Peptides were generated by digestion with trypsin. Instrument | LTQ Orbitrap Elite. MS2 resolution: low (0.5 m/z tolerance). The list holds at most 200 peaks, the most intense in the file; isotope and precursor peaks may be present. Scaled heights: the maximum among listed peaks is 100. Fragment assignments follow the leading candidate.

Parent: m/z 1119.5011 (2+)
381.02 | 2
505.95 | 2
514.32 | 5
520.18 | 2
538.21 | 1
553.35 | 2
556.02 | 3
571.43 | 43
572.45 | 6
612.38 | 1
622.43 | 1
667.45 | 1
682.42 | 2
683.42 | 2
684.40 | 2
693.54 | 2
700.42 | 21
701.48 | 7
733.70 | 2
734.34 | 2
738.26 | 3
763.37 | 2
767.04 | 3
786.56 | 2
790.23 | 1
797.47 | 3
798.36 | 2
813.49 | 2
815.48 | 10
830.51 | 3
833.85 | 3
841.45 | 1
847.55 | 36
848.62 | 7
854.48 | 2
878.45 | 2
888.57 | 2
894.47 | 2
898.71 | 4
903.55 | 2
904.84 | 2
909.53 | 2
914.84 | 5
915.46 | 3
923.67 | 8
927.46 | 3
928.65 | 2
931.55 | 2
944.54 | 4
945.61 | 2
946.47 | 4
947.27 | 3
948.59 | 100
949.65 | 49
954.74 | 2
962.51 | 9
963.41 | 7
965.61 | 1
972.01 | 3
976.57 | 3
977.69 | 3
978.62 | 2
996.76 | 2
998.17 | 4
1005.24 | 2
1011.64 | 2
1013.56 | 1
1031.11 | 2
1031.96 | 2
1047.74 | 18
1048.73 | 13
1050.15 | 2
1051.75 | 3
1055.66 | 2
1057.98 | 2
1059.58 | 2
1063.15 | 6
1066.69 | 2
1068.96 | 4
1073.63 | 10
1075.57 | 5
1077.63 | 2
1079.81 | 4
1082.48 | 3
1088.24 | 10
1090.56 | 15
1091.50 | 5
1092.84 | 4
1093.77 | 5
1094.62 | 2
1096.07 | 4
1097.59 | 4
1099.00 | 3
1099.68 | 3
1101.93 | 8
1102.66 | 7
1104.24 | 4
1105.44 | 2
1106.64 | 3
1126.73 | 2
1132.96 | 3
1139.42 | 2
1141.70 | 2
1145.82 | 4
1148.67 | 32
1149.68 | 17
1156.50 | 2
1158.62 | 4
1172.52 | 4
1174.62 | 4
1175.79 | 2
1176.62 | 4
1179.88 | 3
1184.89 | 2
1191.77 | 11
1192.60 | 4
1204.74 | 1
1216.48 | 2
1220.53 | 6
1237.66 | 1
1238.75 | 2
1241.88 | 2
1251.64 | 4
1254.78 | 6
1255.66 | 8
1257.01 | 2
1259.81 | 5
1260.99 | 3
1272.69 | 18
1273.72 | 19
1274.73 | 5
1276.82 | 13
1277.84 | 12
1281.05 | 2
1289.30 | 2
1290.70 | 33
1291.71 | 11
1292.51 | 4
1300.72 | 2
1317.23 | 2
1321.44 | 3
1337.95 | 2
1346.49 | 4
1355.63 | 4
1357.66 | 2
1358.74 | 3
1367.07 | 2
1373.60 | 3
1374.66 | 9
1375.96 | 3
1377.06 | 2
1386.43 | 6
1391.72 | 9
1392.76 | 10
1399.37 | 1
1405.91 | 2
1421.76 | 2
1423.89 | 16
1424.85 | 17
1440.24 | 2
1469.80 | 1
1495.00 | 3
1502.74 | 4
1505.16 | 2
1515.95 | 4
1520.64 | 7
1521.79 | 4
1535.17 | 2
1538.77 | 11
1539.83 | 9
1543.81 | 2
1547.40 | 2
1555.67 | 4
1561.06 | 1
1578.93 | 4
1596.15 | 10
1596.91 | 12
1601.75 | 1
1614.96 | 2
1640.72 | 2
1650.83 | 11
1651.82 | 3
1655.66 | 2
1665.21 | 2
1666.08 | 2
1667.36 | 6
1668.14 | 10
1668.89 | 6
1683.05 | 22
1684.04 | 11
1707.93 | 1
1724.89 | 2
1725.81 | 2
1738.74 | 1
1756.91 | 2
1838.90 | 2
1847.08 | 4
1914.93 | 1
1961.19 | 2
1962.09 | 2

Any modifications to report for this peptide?
No, nothing to report.

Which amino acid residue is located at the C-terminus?
Arginine, symbol R.

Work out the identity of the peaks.
571.43 = y5+; 572.45 = y5+ 13C; 683.42 = b6-NH3+; 700.42 = b6+ or y6+; 797.47 = b7-H2O+; 815.48 = b7+; 830.51 = y7-NH3+; 847.55 = y7+; 848.62 = y7+ 13C; 923.67 = y16++; 944.54 = b8-H2O+; 948.59 = y8+; 949.65 = y8+ 13C; 962.51 = b8+; 963.41 = b8+ 13C; 1047.74 = y9+; 1048.73 = y9+ 13C; 1073.63 = b9-NH3+; 1090.56 = b9+; 1091.50 = b9+ 13C; 1148.67 = y10+; 1149.68 = y10+ 13C; 1174.62 = b10-NH3+; 1175.79 = b10-NH3+ 13C; 1191.77 = b10+; 1192.60 = b10+ 13C; 1259.81 = y11-NH3+; 1260.99 = y11-NH3+ 13C; 1272.69 = b11-H2O+; 1273.72 = b11-NH3+; 1274.73 = b11-NH3+ 13C; 1276.82 = y11+; 1277.84 = y11+ 13C; 1290.70 = b11+; 1291.71 = b11+ 13C; 1374.66 = b12-NH3+; 1391.72 = b12+; 1405.91 = y12-H2O+; 1423.89 = y12+; 1424.85 = y12+ 13C; 1538.77 = b13+; 1539.83 = b13+ 13C; 1578.93 = y14-NH3+; 1650.83 = b14-NH3+; 1651.82 = b14-NH3+ 13C; 1683.05 = y15+; 1684.04 = y15+ 13C

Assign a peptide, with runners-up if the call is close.
#1 NYDYSGDFQTVTFEGPEIR - 0.99